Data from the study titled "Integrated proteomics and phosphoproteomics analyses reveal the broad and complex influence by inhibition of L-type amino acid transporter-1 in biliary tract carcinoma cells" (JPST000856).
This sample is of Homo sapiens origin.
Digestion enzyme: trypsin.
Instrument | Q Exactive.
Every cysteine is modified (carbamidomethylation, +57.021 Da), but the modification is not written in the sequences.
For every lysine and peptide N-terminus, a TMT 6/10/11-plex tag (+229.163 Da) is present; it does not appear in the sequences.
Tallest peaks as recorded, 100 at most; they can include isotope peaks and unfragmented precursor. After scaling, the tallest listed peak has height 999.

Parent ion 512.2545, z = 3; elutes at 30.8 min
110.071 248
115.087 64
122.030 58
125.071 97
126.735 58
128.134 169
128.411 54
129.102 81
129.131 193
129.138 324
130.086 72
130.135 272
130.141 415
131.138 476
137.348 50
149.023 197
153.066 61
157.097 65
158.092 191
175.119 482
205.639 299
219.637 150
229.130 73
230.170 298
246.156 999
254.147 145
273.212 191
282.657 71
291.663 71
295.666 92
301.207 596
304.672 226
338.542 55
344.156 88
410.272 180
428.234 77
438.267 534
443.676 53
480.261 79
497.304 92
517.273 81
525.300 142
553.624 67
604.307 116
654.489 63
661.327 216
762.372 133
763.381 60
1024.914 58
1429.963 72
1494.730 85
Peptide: AHSTM(ox)TGSGVDAR, probability 99%
Cleavages seen: 9 of 12; Protein match: Autophagy-related protein 9A (ATG9A, Q7Z3C6); Protein's organism: Homo sapiens; Observed mass: 1533.742 Da
Peak annotations: Imm-H 110.07 | reporter ion 128.13 | int(GV-CO) 129.10 | reporter ion 129.13 | reporter ion 129.14 | reporter ion 130.14 | reporter ion 130.14 | reporter ion 131.14 | int(GV) 157.10 | y1-NH3 158.09 | y1 175.12 | b2++ 219.64 | y2-NH3 229.13 | whole tag 230.17 | y2 246.16 | b3-H2O++ 254.15 | a1 273.21 | b1 301.21 | b4-H2O++ 304.67 | y3-NH3 344.16 | a2 410.27 | b2 438.27 | a3 497.30 | y5 517.27 | b3 525.30 | y6 604.31 | y7 661.33 | y8 762.37 | y8 13C 763.38